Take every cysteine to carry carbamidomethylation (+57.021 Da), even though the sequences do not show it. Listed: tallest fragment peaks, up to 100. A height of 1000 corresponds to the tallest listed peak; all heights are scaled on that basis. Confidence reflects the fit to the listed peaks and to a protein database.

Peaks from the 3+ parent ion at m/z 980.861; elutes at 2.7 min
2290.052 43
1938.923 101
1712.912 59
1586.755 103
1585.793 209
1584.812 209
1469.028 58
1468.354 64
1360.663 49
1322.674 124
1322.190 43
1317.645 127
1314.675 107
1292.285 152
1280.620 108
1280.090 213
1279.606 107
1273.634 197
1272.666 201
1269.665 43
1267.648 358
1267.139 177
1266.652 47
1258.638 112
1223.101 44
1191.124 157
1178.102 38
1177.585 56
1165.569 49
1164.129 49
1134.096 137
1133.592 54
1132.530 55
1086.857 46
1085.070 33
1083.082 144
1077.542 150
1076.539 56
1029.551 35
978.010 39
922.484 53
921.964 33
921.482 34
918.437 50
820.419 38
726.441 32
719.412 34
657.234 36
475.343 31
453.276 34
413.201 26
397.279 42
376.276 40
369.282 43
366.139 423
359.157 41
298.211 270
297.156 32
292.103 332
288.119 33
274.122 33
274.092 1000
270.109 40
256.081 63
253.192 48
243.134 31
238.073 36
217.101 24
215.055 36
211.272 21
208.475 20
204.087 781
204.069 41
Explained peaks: y9 1132.530, y13 1584.812, y14 1712.912, y15^2 921.482, y16^2 978.010, y18^2 1083.082, y19^2 1133.592, y20^2 1191.124, y21^2 1272.666, y22^2 1322.190, b3 298.211, b4 397.279, y19^2+i 1134.096
Suggested sequence: LALVYDTPLLEKPLEIIETYRENHA
Match confidence: 0.90
Could also be: nothing close
Chemical formula: C135H214N32O41 | Explained intensity: 18% | Bond coverage: 10 of 24 | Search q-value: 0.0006 | Observed mass: 2939.561 Da

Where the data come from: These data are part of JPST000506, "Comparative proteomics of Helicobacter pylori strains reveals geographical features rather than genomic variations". Protease for the digest: trypsin.